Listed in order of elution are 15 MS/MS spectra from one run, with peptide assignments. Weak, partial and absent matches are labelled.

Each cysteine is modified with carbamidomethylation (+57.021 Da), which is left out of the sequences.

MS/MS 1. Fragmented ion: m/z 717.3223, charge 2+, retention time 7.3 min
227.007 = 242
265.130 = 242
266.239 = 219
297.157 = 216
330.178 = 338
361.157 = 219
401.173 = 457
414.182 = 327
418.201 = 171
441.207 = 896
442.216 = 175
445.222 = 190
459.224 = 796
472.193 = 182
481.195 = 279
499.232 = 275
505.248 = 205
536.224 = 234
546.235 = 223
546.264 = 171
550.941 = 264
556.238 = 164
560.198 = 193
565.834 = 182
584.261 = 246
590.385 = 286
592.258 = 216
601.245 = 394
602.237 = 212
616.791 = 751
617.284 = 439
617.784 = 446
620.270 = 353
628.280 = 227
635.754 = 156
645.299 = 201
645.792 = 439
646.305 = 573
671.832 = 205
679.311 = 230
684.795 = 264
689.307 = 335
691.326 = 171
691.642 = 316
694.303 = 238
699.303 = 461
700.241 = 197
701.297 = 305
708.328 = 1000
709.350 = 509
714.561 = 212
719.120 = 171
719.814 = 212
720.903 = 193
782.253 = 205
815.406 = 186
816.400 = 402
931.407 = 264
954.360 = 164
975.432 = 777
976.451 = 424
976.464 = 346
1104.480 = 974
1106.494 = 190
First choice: GSGKECVPNSNER
ID confidence: 99%
Monoisotopic mass: 1432.6365 Da
Precursor error: -4.5 ppm
Bonds covered: 6 of 12
Order taken from the database: G1-S2, V7-S10, N11-R13
Ion assignments: 418.20: y3, 815.41: y7, 975.43: y8, 1104.48: y9, 616.79: y10^2+, 645.30: y11^2+, 330.18: b4, 459.22: b5, 401.17: y3-17, 699.30: y6-17, 441.21: b5-18, 601.25: b6-18, 701.30: b7-17, 708.33: parent-18^2+

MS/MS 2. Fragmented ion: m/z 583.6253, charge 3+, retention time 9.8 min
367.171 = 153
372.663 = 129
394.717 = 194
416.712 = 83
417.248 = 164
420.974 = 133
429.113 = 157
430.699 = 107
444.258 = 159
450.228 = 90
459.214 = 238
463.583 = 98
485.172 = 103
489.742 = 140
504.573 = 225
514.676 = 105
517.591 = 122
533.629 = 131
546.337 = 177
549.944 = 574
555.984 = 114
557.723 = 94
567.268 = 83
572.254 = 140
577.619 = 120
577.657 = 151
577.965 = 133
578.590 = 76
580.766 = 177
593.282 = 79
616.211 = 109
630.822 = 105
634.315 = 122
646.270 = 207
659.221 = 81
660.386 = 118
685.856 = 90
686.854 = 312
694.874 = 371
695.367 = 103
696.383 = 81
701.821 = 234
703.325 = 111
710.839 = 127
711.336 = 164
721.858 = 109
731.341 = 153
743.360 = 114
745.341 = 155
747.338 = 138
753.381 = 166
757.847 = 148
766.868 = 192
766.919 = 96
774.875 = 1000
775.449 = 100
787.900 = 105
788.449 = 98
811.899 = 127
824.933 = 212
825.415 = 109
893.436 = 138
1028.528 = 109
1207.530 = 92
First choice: TVCSRVEEQDREIK
ID confidence: 60%
Ion assignments: 394.72: y6^2+, 774.88: y12^2+, 549.94: y13^3+, 745.34: b12^2+, 450.23: y7-18^2+, 685.86: y11-18^2+, 577.62: parent-18^3+

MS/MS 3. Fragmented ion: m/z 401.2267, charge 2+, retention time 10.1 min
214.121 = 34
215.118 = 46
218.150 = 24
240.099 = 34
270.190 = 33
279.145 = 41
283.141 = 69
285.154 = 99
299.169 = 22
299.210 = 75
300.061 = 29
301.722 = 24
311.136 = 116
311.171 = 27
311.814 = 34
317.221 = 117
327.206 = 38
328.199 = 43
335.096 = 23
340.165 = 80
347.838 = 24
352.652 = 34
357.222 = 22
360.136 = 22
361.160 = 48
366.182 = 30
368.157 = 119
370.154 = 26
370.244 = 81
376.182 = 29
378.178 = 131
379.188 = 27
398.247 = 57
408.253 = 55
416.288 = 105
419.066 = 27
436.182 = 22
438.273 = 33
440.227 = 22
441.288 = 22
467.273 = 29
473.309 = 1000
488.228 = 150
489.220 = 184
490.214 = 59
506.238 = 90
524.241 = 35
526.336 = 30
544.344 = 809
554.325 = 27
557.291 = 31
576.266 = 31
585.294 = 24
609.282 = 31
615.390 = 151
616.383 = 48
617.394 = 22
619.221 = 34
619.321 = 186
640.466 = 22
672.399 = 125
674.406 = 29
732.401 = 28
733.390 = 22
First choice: EGAAGVGIK
ID confidence: 99%
Monoisotopic mass: 800.4392 Da
Precursor error: -0.5 ppm
Bonds covered: 6 of 8
Order taken from the database: G7-K9
Ion assignments: 317.22: y3, 416.29: y4, 473.31: y5, 544.34: y6, 615.39: y7, 672.40: y8, 299.21: y3-18, 240.10: b3-18, 311.14: b4-18, 368.16: b5-18, 524.24: b7-18, 214.12: GVG internal, 285.15: AGVG internal, 299.17: AAGV internal, 327.21: GVGI internal

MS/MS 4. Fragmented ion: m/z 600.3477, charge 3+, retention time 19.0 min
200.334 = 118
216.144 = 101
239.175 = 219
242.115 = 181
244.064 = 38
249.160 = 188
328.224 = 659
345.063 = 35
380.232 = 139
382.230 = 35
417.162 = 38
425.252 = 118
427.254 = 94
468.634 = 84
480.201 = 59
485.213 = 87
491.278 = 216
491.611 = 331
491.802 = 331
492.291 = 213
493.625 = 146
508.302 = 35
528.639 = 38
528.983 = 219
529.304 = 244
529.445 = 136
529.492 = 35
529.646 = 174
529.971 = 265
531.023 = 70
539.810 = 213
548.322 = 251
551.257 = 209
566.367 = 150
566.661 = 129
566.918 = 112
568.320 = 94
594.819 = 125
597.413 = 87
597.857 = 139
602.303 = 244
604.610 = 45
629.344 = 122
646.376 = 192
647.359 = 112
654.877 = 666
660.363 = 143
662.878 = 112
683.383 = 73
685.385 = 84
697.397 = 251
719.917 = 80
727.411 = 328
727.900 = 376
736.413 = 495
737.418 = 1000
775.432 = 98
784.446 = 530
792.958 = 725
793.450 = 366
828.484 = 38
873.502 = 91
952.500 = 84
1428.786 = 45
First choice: TLIYNVNKRPSGIPAR
ID confidence: 90%
Monoisotopic mass: 1798.0214 Da
Precursor error: -0.0 ppm
Bonds covered: 7 of 15
Order taken from the database: T1-L2, N7-K8, P10-R16
Ion assignments: 697.40: y7, 427.25: y8^2+, 548.32: y10^2+, 597.86: y11^2+, 654.88: y12^2+, 736.41: y13^2+, 792.96: y14^2+, 328.22: b3, 491.28: b4, 539.81: y10-17^2+, 646.38: y12-17^2+, 727.41: y13-18^2+, 727.90: y13-17^2+, 784.45: y14-17^2+, 719.92: b13-18^2+, 242.12: PSG internal

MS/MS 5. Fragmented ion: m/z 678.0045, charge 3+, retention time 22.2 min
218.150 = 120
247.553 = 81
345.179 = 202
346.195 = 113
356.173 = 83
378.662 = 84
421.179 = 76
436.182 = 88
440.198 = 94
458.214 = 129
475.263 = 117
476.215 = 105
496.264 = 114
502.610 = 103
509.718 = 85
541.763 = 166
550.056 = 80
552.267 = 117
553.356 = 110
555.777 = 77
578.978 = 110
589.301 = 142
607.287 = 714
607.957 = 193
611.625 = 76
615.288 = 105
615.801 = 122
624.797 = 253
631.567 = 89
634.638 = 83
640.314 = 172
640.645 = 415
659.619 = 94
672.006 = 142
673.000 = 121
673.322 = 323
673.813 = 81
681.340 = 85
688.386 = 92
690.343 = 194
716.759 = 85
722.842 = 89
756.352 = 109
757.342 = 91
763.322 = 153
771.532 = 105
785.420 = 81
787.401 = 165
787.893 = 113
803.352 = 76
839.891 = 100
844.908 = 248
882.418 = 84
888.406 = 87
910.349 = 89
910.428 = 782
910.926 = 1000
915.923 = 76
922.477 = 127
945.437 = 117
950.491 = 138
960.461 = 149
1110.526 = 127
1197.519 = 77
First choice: LVMDKTPHCFLTDQGAAK
ID confidence: 99%
Monoisotopic mass: 2030.9918 Da
Precursor error: -0.0 ppm
Bonds covered: 11 of 17
Order taken from the database: K5-P7, D13-A16, A17-K18
Ion assignments: 218.15: y2, 589.30: y6, 690.34: y7, 950.49: y9, 1110.53: y10, 787.40: y14^2+, 844.91: y15^2+, 910.43: y16^2+, 607.29: y16^3+, 640.31: y17^3+, 785.42: b7, 922.48: b8, 541.76: b9^2+, 615.29: b10^2+, 673.32: y7-17, 672.01: parent-18^3+, 345.18: DKT internal, 476.22: MDKT internal, 756.35: PHCFLT internal, 910.93: y16^2+ isotope

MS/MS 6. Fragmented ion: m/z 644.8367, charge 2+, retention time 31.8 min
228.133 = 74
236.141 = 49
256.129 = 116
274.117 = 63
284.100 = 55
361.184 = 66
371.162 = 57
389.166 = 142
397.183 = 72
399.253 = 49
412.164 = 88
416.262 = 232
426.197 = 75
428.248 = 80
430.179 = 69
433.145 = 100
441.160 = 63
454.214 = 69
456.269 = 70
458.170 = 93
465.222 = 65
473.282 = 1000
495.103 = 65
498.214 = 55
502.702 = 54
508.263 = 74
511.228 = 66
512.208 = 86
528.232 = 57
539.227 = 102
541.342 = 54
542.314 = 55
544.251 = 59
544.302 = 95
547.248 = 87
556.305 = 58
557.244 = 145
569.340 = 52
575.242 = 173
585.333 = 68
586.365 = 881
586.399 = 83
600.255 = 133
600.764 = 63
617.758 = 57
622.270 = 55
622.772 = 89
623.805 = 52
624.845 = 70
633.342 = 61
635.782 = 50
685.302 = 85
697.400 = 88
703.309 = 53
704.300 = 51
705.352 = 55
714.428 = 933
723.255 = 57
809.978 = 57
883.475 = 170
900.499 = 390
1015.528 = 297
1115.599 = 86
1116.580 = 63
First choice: SSVDWQIGQLR
ID confidence: 99%
Monoisotopic mass: 1287.6571 Da
Precursor error: +1.3 ppm
Bonds covered: 6 of 10
Order taken from the database: S1-V3, Q9-R11
Ion assignments: 416.26: y3, 473.28: y4, 586.37: y5, 714.43: y6, 900.50: y7, 1015.53: y8, 508.26: y8^2+, 389.17: b4, 575.24: b5, 703.31: b6, 569.34: y5-17, 697.40: y6-17, 883.48: y7-17, 256.13: b3-18, 371.16: b4-18, 557.24: b5-18, 685.30: b6-18, 547.25: a5

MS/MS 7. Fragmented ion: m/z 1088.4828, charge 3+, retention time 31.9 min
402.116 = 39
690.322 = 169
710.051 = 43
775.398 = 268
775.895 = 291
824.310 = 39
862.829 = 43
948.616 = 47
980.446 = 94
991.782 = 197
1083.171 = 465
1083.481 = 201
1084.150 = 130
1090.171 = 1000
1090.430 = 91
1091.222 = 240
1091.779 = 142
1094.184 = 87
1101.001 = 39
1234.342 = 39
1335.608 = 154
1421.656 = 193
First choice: EYEATLEDCCAKEDPHACYATVFDKLK
ID confidence: 60%
Ion assignments: 775.40: y13^2+, 1335.61: y22^2+, 1421.66: y24^2+, 1090.43: b18^2+, 775.90: y13^2+ isotope

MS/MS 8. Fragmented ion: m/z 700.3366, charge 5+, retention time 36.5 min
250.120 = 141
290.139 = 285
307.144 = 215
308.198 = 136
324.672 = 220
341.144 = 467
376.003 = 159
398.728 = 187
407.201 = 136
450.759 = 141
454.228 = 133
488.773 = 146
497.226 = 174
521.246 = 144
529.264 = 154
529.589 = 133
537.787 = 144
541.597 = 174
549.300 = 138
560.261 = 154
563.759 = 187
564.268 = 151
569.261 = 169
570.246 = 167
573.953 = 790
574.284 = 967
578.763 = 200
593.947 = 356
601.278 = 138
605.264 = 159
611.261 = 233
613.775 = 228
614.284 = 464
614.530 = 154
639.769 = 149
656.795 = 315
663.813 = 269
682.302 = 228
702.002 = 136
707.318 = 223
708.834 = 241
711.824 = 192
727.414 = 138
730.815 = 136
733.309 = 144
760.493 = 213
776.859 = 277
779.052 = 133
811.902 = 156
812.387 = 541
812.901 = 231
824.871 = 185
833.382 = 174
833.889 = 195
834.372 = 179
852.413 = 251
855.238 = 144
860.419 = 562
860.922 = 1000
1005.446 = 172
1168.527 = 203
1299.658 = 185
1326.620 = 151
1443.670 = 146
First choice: SHCIAEVDKDAVPENLPPLTADFAEDKEVCK
ID confidence: 60%
Ion assignments: 307.14: y2, 811.90: y14^2+, 541.60: y14^3+, 860.42: y15^2+, 573.95: y15^3+, 569.26: b5, 613.78: b11^2+, 711.82: b13^2+, 833.38: b15^2+, 605.26: b11-17^2+, 824.87: b15-17^2+, 574.28: y15^3+ isotope, 833.89: b15^2+ isotope, 860.92: y15^2+ isotope

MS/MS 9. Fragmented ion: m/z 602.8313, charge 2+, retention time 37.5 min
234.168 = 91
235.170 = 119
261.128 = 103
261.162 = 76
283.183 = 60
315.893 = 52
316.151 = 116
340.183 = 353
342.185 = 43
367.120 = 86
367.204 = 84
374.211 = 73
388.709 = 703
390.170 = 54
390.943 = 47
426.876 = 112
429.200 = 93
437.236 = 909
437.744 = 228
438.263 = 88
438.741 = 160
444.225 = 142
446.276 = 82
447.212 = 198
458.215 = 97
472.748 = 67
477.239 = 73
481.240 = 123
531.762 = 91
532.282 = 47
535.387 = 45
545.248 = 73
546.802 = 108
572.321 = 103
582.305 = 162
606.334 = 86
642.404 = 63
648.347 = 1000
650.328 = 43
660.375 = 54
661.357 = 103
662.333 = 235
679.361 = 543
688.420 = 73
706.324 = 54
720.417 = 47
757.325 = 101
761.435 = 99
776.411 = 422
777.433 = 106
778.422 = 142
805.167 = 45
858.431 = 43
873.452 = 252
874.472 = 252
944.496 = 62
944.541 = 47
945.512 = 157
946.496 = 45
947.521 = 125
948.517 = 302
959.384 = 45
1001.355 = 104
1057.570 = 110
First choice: FLAPPPPFYR
ID confidence: 99%
Monoisotopic mass: 1203.6441 Da
Precursor error: +3.3 ppm
Bonds covered: 7 of 9
Order taken from the database: F8-R10
Ion assignments: 582.31: y4, 679.36: y5, 340.18: y5^2+, 776.41: y6, 388.71: y6^2+, 873.45: y7, 437.24: y7^2+, 944.50: y8, 472.75: y8^2+, 1057.57: y9, 261.16: b2, 720.42: b7, 662.33: y5-17, 342.19: PPF internal

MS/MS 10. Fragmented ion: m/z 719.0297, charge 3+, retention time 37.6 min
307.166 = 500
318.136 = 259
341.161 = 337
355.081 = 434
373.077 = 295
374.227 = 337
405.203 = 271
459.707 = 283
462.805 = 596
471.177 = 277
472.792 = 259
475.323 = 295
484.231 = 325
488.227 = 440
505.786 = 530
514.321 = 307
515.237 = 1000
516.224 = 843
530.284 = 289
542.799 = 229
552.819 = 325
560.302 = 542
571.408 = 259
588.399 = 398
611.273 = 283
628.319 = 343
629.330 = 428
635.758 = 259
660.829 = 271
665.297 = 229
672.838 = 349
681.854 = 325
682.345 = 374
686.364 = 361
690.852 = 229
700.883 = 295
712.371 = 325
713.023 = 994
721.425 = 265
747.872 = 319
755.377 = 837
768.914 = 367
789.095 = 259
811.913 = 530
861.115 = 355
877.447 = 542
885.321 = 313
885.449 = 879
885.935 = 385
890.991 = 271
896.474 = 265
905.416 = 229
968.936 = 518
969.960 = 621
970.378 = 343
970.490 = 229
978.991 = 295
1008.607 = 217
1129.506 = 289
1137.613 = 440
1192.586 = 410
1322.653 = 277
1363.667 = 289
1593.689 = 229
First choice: QAWFIENEEQEYIKTVK
ID confidence: 90%
Monoisotopic mass: 2154.0633 Da
Precursor error: +1.8 ppm
Bonds covered: 6 of 16
Order taken from the database: Q1-W3, N7-E8, E9-I13, K14-K17
Ion assignments: 475.32: y4, 1137.61: y9, 690.85: y11^2+, 755.38: y12^2+, 811.91: y13^2+, 885.45: y14^2+, 560.30: y9-18^2+, 1363.67: y11-17, 682.35: y11-17^2+, 515.24: b4-18, 516.22: b4-17, 628.32: b5-18, 713.02: parent-18^3+

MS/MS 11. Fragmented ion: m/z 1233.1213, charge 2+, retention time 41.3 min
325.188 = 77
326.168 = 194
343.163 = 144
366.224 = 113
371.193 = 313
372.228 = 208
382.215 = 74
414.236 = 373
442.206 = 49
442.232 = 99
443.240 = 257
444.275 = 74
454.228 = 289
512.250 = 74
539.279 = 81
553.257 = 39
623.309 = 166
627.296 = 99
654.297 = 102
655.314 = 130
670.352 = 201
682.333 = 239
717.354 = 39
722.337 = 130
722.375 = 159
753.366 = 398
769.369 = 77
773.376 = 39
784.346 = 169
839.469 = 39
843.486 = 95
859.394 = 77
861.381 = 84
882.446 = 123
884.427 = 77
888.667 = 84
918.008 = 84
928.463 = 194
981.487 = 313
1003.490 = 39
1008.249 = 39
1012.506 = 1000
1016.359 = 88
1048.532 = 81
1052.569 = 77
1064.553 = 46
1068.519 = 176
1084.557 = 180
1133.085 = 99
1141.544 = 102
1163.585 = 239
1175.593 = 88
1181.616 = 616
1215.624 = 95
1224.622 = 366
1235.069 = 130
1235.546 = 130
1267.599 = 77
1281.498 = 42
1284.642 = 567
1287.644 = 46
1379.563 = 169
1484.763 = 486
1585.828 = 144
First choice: AEVAAPDVEVSLPSVEVDSQAPGAK
ID confidence: 90%
Monoisotopic mass: 2464.2333 Da
Precursor error: -2.1 ppm
Bonds covered: 11 of 24
Order taken from the database: A1-E2, V3-A4, E9-V10, P13-V17, D18-A21, P22-K25
Ion assignments: 372.23: y4, 773.38: y8, 1284.64: y13, 1484.76: y15, 1012.51: y20^2+, 1133.09: y23^2+, 371.19: b4, 442.23: b5, 539.28: b6, 654.30: b7, 753.37: b8, 981.49: b10, 1068.52: b11, 1181.62: b12, 1267.60: y13-17, 1003.49: y20-18^2+, 1163.59: b12-18, 414.24: a5, 1224.62: parent-17^2+, 627.30: PDVEVS internal

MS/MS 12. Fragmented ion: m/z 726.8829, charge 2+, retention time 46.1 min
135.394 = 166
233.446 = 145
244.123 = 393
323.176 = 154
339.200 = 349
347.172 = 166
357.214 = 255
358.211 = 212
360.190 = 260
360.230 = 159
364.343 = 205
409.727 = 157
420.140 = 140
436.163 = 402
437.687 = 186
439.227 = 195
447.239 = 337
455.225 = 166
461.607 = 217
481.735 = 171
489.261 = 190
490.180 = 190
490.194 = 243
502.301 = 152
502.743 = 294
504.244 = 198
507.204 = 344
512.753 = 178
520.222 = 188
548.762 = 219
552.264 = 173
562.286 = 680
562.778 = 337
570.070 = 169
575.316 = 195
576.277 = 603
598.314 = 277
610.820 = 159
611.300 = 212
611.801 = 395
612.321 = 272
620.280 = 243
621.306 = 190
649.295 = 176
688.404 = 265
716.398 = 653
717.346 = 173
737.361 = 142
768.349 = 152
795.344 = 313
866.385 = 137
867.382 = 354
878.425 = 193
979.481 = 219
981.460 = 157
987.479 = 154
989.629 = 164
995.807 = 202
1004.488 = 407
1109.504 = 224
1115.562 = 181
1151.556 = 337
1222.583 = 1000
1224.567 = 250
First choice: DKLPYVCQFAIV
ID confidence: 90%
Monoisotopic mass: 1451.7483 Da
Precursor error: +2.0 ppm
Bonds covered: 5 of 11
Order taken from the database: D1-L3, P4-V6, C7-Q8, I11-V12
Ion assignments: 737.36: y6, 357.21: b3, 716.40: b6, 1004.49: b8, 502.74: b8^2+, 1151.56: b9, 576.28: b9^2+, 1222.58: b10, 611.80: b10^2+, 339.20: b3-18, 688.40: a6, 347.17: QFA internal, 360.19: PYV internal, 436.16: CQF internal, 502.30: KLPY internal, 507.20: CQFA internal, 520.22: PYVC internal

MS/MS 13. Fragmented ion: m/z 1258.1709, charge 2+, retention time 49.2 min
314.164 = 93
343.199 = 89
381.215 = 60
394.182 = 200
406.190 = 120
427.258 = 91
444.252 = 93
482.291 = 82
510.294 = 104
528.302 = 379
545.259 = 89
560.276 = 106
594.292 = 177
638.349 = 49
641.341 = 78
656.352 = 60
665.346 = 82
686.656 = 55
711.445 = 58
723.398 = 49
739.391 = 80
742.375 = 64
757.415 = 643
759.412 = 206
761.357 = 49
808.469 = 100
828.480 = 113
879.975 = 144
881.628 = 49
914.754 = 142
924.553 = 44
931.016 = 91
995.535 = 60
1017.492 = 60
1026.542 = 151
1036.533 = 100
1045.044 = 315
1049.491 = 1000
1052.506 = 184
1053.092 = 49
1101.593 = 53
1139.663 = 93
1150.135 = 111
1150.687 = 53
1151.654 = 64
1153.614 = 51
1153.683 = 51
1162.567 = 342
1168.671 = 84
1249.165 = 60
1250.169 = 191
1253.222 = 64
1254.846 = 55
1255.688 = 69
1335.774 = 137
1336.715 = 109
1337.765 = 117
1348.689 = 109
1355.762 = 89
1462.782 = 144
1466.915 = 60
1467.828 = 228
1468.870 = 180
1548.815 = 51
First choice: DVVLTQTPLSLSVIPGETASISCK
ID confidence: 90%
Monoisotopic mass: 2514.3251 Da
Precursor error: +0.9 ppm
Bonds covered: 11 of 23
Order taken from the database: D1-V3, P8-L9, S10-L11, S12-V13, P15-A19, S20-I21, S22-K24
Ion assignments: 394.18: y3, 594.29: y5, 1049.49: y10, 1162.57: y11, 1348.69: y13, 1548.82: y15, 879.98: y17^2+, 1045.04: y20^2+, 1101.59: y21^2+, 427.26: b4, 528.30: b5, 656.35: b6, 757.42: b7, 1036.53: y20-17^2+, 510.29: b5-18, 638.35: b6-18, 739.39: b7-18, 1335.77: b13-18, 1336.72: b13-17, 1249.17: parent-18^2+, 343.20: LTQ internal

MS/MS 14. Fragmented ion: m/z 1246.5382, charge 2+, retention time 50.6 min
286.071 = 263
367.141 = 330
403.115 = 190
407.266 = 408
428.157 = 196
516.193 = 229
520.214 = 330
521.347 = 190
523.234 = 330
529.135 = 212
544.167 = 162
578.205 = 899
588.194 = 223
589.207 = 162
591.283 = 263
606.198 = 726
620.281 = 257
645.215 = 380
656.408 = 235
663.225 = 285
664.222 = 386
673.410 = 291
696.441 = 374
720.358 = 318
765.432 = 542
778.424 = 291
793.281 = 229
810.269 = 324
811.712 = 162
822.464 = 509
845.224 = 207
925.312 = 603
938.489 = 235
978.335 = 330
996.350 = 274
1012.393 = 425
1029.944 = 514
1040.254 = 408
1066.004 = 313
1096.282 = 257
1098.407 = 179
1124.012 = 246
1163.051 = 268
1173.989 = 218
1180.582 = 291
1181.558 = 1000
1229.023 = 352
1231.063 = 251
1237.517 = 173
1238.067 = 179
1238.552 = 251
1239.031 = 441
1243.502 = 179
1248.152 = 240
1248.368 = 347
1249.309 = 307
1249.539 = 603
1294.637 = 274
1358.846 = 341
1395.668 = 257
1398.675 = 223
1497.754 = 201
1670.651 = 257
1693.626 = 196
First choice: CSDGWGFDATTLDEDGNMLFLK
ID confidence: 90%
Monoisotopic mass: 2491.0672 Da
Precursor error: -2.1 ppm
Bonds covered: 10 of 21
Order taken from the database: C1-W5, F7-D8, D13-D15, N17-L19, F20-K22
Ion assignments: 407.27: y3, 765.43: y6, 822.46: y7, 1181.56: y10, 1294.64: y11, 1395.67: y12, 606.20: b5, 663.23: b6, 925.31: b8, 996.35: b9, 1670.65: b15, 588.19: b5-18, 645.22: b6-18, 978.34: b9-18, 578.21: a5, 1237.52: parent-18^2+

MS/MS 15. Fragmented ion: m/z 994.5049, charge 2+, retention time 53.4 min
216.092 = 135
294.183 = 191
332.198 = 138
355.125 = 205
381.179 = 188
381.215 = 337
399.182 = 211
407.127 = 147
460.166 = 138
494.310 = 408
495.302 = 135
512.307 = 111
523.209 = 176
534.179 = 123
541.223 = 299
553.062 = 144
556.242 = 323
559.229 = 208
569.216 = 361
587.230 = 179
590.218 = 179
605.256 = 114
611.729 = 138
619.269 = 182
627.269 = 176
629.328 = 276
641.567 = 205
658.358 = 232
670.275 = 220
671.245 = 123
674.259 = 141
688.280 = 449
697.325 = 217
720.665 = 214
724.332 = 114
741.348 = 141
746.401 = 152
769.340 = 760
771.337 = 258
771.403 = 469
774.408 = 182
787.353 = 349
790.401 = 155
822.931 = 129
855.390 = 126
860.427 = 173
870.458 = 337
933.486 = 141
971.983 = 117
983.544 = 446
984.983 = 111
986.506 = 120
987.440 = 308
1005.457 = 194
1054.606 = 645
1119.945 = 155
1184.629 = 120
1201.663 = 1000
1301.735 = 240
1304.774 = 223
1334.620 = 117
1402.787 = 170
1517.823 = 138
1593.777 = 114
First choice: DLDQDTVFALVNYISFK
ID confidence: 99%
Monoisotopic mass: 1986.9939 Da
Precursor error: +0.7 ppm
Bonds covered: 10 of 16
Order taken from the database: D1-D3, Q4-D5, N12-I14, F16-K17
Ion assignments: 294.18: y2, 381.22: y3, 771.40: y6, 870.46: y7, 983.54: y8, 1054.61: y9, 1201.66: y10, 822.93: y14^2+, 587.23: b5, 688.28: b6, 787.35: b7, 1005.46: b9, 1184.63: y10-17, 569.22: b5-18, 670.28: b6-18, 671.25: b6-17, 769.34: b7-18, 987.44: b9-18, 332.20: FAL internal, 460.17: DQDT internal

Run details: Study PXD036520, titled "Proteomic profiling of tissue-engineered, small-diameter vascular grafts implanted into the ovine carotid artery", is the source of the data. The sample comes from Ovis aries. Proteomic profiling of biodegradable small-diameter tissue-engineered vascular grafts explanted from the sheep carotid artery after long-term implantation, to find molecular signatures of graft remodelling or failure. Grafts are compared with intact contralateral carotid arteries from the same animals. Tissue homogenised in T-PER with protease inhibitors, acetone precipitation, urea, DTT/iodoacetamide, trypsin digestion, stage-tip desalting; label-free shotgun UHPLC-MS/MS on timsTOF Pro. Digest: trypsin. Instrument = timsTOF Pro.